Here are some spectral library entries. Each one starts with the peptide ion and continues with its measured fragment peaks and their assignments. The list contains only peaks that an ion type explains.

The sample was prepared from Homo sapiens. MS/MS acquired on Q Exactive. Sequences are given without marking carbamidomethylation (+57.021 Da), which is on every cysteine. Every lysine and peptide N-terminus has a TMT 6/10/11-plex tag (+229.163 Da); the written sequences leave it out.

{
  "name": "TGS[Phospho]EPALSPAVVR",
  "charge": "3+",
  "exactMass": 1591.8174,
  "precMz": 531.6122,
  "MZ": [852.374,824.377,812.499,754.394,741.463,723.450,684.280,683.359,628.378,586.304,541.346,457.261,444.294,388.239,373.256,367.233,356.228,355.197,331.218,274.187,271.177,268.166,257.161,256.129,230.171,175.119,158.093,102.055],
  "ab": [92,40,68,308,242,21,139,23,473,999,851,262,297,108,185,24,22,70,73,111,36,199,88,129,748,469,42,101],
  "assignment": ["b6+","a6+","y8+","b6-H3PO4+","y7+","y7-H2O+","b4+","b5-H3PO4+","y6+","b4-H3PO4+","y5+","b3-H3PO4+","y4+","b2+","y3+","internal-PAVV","y3-NH3+","internal-SPAV","b1+","y2+","y5++","internal-PAV","y2-NH3+","internal-SPA","whole tag","y1+","y1-NH3+","imm. E"]
}
Probability correct: 99%

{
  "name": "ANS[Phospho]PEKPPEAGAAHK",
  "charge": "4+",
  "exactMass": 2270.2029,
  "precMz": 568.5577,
  "MZ": [1106.613,912.519,907.508,783.467,759.922,712.431,710.371,655.410,584.368,583.304,553.813,534.317,523.251,513.335,495.326,487.309,484.272,452.215,415.251,395.193,387.255,376.276,359.248,324.155,301.208,298.140,292.689,273.212,257.171,230.170,227.103,209.103,200.103,199.108,195.113,181.109,167.118,110.072,102.056],
  "ab": [20,15,16,58,17,85,47,25,210,20,17,17,41,403,14,22,554,38,140,48,22,855,17,128,190,20,15,79,177,999,63,77,46,64,133,43,19,768,23],
  "assignment": ["y9+","y7+","internal-PEKPPE","y6+","b11-H3PO4++","y5+","b5-H3PO4+","y4+","y3+","b6++","y9++","b6-H3PO4++","internal-PPEAGA","y2+","y2-H2O+","internal-EK","b3-H3PO4+","internal-PPEAG","b2+","internal-PPEA","a2+","y1+","y1-NH3+","internal-PPE","b1+","internal-PEA","y3++","a1+","y2++","whole tag","internal-PE","internal-AH","internal-AGA","internal-PE-CO","internal-PP","internal-AH-CO","internal-PP-CO","imm. H","imm. E"]
}
Probability correct: 99%